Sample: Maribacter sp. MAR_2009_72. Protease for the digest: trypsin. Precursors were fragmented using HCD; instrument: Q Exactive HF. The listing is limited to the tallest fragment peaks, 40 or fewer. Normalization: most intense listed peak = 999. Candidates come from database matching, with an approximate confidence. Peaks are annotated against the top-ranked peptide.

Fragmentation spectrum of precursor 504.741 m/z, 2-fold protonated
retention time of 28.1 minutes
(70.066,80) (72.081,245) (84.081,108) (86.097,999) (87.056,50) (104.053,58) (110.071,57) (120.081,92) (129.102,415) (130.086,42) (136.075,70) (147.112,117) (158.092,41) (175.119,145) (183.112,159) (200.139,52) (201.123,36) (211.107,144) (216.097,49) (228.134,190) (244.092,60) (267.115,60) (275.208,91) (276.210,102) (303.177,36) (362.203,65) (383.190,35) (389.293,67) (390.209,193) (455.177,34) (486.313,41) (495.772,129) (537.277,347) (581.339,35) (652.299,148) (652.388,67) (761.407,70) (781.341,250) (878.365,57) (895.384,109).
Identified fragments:
175.12  y1
303.18  y2
390.21  y3
537.28  y4
652.30  y5
781.34  y6
895.38  y7
228.13  b2
158.09  y1-NH3
878.37  y7-NH3
211.11  b2-NH3
455.18  b4-NH3
200.14  a2
216.10  SQ internal
244.09  NE internal
86.10  immonium L/I
87.06  immonium N
120.08  immonium F
Potential peptides: {"LNEDFSQR": 0.99}
PTMs: none | Theoretical neutral mass: 1007.4672 Da | Share of listed intensity explained: 58% | Backbone bonds with an ion: 7 of 7 | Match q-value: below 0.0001 | Neutral mass: 1007.467 Da